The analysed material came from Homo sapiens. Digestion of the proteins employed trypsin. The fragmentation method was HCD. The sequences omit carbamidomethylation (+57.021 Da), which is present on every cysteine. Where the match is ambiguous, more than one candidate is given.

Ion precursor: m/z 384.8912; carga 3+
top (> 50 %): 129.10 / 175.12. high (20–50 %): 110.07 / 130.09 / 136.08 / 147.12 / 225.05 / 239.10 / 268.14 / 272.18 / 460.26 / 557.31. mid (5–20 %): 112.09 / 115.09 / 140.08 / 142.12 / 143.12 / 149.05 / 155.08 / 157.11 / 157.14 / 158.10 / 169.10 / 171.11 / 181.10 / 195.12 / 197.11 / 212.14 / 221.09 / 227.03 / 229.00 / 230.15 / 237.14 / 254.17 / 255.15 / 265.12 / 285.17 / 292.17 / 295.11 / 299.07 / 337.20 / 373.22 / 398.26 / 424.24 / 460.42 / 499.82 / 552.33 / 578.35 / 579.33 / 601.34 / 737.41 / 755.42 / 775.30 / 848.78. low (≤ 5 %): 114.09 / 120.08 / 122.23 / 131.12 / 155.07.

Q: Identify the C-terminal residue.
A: Residue: arginine (R).

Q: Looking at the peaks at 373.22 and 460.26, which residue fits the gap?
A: A gap of 87.04 fits serine (S), residue mass 87.03.

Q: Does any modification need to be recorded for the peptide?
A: No, nothing to report.

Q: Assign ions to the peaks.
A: 175.12 [y1], 557.31 [y5], 460.26 [y4], 272.18 [y2], 255.15 [y2-NH3], 755.42 [y7], 578.35 [b5-H2O], 737.41 [y7-H2O], 157.11 [y1-H2O], 254.17 [y2-H2O], 373.22 [y3], 579.33 [b5-NH3], 398.26 [b3], 158.10 [y1-NH3], 112.09 [Imm-R-NH3]

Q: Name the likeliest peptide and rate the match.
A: {"LQRPTPSTPR": "very strong, 99%"}